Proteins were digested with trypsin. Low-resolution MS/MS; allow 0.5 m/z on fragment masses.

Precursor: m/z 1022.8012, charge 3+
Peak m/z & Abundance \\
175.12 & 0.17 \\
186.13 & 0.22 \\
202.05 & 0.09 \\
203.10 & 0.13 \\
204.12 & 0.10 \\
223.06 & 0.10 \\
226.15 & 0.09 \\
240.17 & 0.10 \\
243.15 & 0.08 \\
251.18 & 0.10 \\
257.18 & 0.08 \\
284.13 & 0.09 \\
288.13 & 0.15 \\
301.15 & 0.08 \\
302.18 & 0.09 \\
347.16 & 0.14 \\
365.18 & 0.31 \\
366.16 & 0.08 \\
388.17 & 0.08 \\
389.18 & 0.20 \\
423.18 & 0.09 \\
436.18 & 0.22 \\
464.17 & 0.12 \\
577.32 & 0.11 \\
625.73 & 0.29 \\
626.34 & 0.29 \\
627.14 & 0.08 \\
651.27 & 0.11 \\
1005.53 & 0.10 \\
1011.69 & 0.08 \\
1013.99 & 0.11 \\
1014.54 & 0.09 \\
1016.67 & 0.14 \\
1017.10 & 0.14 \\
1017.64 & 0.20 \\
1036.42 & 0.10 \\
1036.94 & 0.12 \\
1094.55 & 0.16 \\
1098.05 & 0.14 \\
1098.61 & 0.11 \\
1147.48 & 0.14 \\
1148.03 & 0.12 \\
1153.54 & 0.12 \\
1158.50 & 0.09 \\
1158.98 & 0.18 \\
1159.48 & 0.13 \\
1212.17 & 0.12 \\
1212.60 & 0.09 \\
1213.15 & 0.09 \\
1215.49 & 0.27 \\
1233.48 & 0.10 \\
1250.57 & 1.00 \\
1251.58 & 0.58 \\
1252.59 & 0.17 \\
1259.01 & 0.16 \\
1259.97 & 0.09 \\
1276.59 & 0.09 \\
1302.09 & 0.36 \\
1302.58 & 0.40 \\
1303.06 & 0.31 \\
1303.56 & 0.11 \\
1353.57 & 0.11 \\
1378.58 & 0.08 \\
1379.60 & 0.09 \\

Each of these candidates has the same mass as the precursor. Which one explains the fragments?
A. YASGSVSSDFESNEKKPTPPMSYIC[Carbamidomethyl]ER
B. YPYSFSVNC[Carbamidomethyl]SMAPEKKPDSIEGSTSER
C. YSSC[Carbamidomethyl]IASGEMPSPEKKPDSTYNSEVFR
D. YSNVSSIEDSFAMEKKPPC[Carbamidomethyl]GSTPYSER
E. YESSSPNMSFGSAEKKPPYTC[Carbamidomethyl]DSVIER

Choose D, YSNVSSIEDSFAMEKKPPC[Carbamidomethyl]GSTPYSER.

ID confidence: 0.99
Annotation:
y1: 175.12
y5: 651.27
y10: 1153.54
y10++: 577.32
y11: 1250.57
y12: 1378.58
y18++: 1036.94
y20++: 1158.98
y21++: 1215.49
y22++: 1259.01
y23++: 1302.58
b2: 251.18
b3: 365.18
b4: 464.17
y11-NH3: 1233.48
b3-H2O: 347.16
b11-NH3: 1212.60
a2: 223.06
precursor-H2O+++: 1017.10
b3 isotope: 366.16
y11 isotope: 1251.58